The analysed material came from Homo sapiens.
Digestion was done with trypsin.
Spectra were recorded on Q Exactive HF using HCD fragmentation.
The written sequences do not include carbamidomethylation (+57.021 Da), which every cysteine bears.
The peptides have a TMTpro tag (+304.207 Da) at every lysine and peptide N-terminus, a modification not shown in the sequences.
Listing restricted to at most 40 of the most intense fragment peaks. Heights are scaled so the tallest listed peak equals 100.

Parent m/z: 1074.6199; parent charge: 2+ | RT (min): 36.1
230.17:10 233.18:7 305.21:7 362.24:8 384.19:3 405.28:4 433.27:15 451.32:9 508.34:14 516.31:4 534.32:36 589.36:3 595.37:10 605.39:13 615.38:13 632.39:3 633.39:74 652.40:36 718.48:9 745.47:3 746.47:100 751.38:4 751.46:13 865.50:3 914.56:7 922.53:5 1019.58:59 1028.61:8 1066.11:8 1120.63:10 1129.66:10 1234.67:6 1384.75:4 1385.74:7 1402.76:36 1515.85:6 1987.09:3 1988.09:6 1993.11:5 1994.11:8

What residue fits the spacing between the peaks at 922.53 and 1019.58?
The observed gap, 97.05, agrees with the residue mass of proline (P), 97.05.

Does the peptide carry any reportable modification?
The answer is no.

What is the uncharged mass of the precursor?
Neutral mass = 2 × (m/z − 1.00728) = 2147.225 Da.

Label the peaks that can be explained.
451.32 y1 +K, 508.34 y2 +G, 595.37 y3 +S, 652.40 y4 +G, 751.46 y5 +V, 865.50 y6 +N, 922.53 y7 +G, 1019.58 y8 +P, 1120.63 y9 +T, 1234.67 y10 +N, 1402.76 y12 +PA, 1515.85 y13 +L, 362.24 b1 +G, 433.27 b2 +A, 534.32 b3 +T, 633.39 b4 +V, 746.47 b5 +L, 914.56 b7 +PA, 1028.61 b8 +N, 1129.66 b9 +T, 1384.75 y12-H2O, 1385.74 y12-NH3, 516.31 b3-H2O, 615.38 b4-H2O, 405.28 a2, 605.39 a4, 718.48 a5, 1066.11 parent-NH3++, 384.19 PANT internal, 305.21 tag ion

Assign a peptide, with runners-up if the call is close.
GATVLPANTPGNVGSGK
Probability correct: 99%